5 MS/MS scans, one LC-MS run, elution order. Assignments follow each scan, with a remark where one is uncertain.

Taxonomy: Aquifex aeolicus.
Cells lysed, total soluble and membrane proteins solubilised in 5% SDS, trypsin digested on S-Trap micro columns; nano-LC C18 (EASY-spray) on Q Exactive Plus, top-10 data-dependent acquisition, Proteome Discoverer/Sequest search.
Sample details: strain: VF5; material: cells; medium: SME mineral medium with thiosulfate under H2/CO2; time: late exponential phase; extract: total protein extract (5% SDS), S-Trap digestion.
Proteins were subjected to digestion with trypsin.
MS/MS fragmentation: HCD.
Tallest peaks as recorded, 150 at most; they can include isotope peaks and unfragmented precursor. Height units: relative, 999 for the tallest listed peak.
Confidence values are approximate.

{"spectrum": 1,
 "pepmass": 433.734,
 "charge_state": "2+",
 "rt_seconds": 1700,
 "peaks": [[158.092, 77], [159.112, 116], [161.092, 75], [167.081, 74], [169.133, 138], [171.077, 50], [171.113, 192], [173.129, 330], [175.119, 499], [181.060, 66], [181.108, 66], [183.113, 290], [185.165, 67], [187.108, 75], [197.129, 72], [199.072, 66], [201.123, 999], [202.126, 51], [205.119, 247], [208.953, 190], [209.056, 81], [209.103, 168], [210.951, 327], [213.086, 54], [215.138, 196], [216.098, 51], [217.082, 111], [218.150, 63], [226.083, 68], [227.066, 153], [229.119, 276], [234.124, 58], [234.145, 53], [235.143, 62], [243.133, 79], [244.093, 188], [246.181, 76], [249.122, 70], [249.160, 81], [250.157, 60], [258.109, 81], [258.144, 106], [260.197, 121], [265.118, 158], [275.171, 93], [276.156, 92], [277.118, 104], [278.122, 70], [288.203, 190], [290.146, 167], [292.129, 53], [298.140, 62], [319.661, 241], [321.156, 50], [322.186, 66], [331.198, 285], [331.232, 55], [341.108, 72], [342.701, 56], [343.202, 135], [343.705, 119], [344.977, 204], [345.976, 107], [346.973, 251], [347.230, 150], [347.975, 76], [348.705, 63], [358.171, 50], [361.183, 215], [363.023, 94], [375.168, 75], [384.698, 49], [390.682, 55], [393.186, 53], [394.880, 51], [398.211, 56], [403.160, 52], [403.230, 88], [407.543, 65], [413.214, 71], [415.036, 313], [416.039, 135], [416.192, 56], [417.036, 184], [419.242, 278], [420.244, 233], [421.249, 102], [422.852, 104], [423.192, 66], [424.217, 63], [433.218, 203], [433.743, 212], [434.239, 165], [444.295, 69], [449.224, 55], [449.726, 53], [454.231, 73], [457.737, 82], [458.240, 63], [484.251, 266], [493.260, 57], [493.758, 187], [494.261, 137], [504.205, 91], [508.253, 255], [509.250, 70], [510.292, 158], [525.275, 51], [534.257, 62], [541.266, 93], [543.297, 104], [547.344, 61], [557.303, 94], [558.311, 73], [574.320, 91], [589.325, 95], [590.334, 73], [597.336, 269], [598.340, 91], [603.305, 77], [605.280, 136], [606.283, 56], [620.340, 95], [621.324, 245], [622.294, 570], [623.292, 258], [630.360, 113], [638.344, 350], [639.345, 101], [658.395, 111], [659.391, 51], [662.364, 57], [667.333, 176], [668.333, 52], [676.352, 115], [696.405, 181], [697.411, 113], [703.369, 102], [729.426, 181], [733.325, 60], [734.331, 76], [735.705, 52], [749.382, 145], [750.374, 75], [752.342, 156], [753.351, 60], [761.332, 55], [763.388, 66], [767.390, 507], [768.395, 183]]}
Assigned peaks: 201.123 = a2, 202.126 = a2 isotope, 229.119 = b2, 246.181 = y2, 347.230 = y3, 493.260 = y4-NH3, 510.292 = y4, 620.340 = y5-H2O, 621.324 = y5-NH3, 638.344 = y5, 639.345 = y5 isotope, 749.382 = y6-H2O, 750.374 = y6-NH3, 767.390 = y6, 768.395 = y6 isotope
Candidates:
#1 VEQYTVK (0.98)
Molecular formula: C39H63N9O13
Matched intensity: 18%
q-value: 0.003
Neutral mass: 865.453 Da

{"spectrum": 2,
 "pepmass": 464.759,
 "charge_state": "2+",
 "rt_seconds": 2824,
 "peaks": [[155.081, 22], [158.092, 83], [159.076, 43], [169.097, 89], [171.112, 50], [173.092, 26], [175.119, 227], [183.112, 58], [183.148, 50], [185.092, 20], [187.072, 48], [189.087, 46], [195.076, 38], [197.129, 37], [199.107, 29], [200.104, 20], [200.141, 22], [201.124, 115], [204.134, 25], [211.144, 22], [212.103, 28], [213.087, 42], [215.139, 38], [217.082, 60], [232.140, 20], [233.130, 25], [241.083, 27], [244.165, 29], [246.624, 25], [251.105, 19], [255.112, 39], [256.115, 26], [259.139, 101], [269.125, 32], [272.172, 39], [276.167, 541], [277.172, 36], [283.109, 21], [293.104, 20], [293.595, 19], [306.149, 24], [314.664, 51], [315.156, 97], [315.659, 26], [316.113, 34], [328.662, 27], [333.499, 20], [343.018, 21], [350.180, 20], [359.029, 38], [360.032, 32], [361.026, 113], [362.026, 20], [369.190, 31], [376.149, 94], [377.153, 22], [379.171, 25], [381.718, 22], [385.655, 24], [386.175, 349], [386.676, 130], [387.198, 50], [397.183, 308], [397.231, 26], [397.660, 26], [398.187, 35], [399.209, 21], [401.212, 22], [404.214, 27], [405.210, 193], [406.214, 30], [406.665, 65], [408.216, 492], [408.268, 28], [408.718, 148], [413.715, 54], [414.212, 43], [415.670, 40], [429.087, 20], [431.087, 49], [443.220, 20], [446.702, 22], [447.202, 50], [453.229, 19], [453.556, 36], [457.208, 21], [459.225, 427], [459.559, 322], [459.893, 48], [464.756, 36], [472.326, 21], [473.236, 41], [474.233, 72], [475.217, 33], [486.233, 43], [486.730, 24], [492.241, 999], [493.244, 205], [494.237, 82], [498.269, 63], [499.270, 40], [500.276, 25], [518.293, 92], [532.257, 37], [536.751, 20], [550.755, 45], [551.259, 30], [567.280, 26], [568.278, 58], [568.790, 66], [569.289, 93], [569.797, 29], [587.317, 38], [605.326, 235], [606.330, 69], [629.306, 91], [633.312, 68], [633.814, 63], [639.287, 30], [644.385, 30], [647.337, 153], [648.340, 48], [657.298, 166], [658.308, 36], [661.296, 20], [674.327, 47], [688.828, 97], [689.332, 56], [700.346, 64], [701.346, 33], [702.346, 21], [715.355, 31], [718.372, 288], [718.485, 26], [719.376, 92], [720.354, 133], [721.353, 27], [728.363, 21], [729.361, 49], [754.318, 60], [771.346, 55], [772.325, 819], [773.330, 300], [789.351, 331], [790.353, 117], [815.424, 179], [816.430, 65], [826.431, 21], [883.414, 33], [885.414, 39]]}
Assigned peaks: 158.092 = y1-NH3, 175.119 = y1, 183.148 = a2, 211.144 = b2, 399.209 = y7-H2O 2+, 408.216 = y7 2+, 408.718 = y7 2+ isotope, 464.756 = parent 2+, 518.293 = y4, 647.337 = y5, 648.340 = y5 isotope, 718.372 = y6, 719.376 = y6 isotope, 815.424 = y7, 816.430 = y7 isotope
Candidates:
#1 IPAETIER (0.95)
#2 IPAEITER (0.05)
Molecular formula: C40H69N11O14
Matched intensity: 16%
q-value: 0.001
Neutral mass: 927.503 Da

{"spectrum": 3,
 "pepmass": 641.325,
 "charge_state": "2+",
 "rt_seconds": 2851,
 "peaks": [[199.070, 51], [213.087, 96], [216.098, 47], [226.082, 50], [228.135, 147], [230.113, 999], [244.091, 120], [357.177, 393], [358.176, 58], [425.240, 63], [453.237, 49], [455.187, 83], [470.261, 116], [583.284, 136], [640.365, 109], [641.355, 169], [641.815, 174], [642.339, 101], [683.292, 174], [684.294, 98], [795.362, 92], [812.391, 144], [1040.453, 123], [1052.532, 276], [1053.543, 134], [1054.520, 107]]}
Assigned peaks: 213.087 = y2-NH3, 216.098 = internal-NE-CO, 226.082 = internal-NE-H2O, 228.135 = b2, 230.113 = y2, 244.091 = internal-NE, 357.177 = b3, 453.237 = b4-NH3, 455.187 = internal-PGDAN, 470.261 = b4, 795.362 = y8-NH3, 812.391 = y8, 1052.532 = b10, 1053.543 = b10 isotope, 1054.520 = y10
Candidates:
#1 INEIKPGDANPN (0.80)
Neutral mass: 1280.635 Da

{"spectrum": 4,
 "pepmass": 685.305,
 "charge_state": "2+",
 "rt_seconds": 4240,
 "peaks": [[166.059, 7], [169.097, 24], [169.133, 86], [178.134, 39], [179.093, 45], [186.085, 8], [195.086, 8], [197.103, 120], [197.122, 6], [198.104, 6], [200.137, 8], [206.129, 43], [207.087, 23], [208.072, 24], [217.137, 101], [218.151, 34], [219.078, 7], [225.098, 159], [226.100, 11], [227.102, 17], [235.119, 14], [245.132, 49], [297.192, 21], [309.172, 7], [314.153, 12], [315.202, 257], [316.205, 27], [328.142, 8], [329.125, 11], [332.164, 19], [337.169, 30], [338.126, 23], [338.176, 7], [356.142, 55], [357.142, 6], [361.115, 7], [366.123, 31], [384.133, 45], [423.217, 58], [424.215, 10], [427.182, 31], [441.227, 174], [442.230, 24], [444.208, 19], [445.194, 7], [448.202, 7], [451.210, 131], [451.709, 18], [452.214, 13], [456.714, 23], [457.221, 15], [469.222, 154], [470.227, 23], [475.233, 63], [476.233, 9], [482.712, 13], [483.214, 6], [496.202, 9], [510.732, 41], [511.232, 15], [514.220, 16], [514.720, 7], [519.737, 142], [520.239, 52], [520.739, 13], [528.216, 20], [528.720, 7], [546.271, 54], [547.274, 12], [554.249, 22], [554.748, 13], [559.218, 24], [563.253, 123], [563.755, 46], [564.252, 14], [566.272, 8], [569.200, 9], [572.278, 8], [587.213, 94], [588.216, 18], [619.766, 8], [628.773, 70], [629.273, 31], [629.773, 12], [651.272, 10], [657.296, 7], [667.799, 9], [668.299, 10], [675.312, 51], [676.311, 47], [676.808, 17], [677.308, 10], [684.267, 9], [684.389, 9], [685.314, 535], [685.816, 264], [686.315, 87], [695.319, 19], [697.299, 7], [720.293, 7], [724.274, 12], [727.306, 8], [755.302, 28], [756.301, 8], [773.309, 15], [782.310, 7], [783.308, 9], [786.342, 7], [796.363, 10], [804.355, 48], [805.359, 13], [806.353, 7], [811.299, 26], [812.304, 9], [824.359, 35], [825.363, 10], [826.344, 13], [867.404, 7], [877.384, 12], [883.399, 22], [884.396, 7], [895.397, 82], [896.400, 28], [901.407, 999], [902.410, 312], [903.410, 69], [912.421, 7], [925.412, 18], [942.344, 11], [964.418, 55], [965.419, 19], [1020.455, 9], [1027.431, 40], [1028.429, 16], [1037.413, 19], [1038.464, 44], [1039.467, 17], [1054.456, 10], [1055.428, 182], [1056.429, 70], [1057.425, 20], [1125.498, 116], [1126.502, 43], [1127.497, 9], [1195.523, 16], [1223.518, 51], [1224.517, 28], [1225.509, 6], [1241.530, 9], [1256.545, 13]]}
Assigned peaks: 427.182 = b4-H2O, 445.194 = b4, 697.299 = y5, 826.344 = y6, 925.412 = y7, 1037.413 = y8-NH3, 1054.456 = y8, 1223.518 = b10, 1224.517 = b10 isotope
Candidates:
#1 SDLEVEYEEEK (0.45)
Neutral mass: 1368.595 Da

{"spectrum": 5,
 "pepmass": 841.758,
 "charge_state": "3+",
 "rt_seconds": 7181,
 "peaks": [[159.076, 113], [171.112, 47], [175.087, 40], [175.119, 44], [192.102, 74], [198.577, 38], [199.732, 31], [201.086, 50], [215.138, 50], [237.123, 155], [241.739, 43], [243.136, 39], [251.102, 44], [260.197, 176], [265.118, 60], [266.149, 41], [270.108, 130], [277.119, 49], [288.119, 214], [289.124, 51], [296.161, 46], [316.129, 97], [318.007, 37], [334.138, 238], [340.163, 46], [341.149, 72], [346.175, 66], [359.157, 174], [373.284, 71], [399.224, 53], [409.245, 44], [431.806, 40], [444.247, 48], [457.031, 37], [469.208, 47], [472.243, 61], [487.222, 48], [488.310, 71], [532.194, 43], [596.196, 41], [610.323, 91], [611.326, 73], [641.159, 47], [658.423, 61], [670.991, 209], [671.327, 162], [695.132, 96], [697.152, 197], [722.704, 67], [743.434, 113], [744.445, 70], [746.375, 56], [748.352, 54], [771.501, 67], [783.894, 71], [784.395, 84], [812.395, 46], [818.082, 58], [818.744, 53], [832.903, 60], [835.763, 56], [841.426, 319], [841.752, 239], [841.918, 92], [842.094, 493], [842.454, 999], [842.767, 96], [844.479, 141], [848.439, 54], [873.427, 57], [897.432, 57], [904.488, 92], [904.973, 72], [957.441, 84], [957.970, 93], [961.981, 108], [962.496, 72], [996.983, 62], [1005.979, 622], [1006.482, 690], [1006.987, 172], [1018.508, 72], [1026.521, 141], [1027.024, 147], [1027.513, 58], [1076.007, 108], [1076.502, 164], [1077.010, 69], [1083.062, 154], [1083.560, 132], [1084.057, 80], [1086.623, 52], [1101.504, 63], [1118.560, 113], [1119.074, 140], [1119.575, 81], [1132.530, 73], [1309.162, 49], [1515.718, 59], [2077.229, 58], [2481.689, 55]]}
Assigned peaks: 159.076 = b2, 260.197 = y2, 270.108 = b3-H2O, 288.119 = b3, 289.124 = b3 isotope, 341.149 = b4-H2O, 359.157 = b4, 373.284 = y3, 399.224 = internal-LGID, 444.247 = a5, 472.243 = b5, 488.310 = y4, 658.423 = y6, 746.375 = y13-H2O 2+, 771.501 = y7, 783.894 = y14 2+, 784.395 = y14 2+ isotope, 818.082 = y22 3+, 835.763 = parent-H2O 3+, 904.488 = y16 2+, 961.981 = y17 2+, 1026.521 = y18 2+, 1027.024 = y18 2+ isotope, 1076.007 = b20 2+, 1076.502 = b20 2+ isotope, 1077.010 = b20 2+ 2nd isotope, 1083.062 = y19 2+, 1083.560 = y19 2+ isotope, 1084.057 = y19 2+ 2nd isotope, 1118.560 = y20 2+, 1132.530 = b21 2+
Candidates:
#1 ASEALEDLKGDN[Deamidated]HDQQLGIDIIK (0.50)
#2 ASEALEDLKGDNHDQQ[Deamidated]LGIDIIK (0.25)
#3 ASEALEDLKGDNHDQ[Deamidated]QLGIDIIK (0.20)
Neutral mass: 2522.252 Da